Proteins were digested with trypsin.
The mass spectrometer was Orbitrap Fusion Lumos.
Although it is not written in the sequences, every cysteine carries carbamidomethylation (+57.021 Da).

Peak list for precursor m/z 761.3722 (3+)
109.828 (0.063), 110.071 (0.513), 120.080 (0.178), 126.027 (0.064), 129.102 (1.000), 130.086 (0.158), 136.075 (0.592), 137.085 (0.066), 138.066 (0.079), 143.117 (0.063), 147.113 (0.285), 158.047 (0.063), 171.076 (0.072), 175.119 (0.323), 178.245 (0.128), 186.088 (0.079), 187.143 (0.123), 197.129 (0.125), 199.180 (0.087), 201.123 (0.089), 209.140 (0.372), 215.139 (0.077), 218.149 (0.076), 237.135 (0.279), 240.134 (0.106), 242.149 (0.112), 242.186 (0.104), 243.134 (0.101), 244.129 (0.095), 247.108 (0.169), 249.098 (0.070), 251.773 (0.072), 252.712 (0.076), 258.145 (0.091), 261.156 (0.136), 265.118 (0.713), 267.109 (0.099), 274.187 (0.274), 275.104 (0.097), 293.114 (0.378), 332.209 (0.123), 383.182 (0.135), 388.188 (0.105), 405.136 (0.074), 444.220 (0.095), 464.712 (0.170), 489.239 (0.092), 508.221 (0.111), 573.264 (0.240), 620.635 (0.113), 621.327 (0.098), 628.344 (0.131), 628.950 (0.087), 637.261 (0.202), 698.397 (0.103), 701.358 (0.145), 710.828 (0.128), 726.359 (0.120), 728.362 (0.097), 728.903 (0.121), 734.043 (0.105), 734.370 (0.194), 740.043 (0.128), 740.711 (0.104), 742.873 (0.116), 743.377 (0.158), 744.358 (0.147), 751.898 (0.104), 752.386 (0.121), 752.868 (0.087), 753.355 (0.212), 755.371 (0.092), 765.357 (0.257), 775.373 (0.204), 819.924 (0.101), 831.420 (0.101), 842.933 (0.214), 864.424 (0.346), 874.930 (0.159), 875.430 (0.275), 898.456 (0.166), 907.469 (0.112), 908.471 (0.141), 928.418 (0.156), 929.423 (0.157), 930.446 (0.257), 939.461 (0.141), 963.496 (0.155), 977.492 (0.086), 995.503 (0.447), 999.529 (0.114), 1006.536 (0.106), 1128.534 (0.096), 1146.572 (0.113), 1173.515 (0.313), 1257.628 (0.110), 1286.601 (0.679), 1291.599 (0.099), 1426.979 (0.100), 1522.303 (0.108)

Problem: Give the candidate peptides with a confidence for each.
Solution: EYLQSIKEYTVYKEEM(+15.99)GR (confident, 99%)

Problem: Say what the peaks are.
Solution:
- 136.075: immonium Y
- 175.119: y1
- 265.118: a2
- 275.104: b2-H2O
- 293.114: b2
- 383.182: y6^2
- 388.188: b3-H2O
- 444.220: y4-CH4SO
- 464.712: y7^2
- 508.221: y4
- 573.264: y5-CH4SO
- 637.261: y5
- 701.358: y6-CH4SO
- 710.828: y11^2
- 734.370: b6
- 740.043: prec-CH4SO^3
- 755.371: prec-H2O^3
- 765.357: y6
- 831.420: y13^2
- 842.933: y14-CH4SO^2
- 864.424: y7-CH4SO
- 874.930: y14^2
- 875.430: y14^2 iso1
- 928.418: y7
- 929.423: y7 iso1
- 930.446: y15-NH3^2
- 963.496: y8-CH4SO
- 995.503: y16^2
- 1128.534: y9
- 1291.599: y10

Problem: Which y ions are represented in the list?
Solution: y1, y4, y5, y6, y7, y9, y10, y11, y13, y14 and y16.

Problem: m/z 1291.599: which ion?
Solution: The identity of the m/z 1291.599 peak is y10: the last 10 residues (YTVYKEEMGR), charge 1+.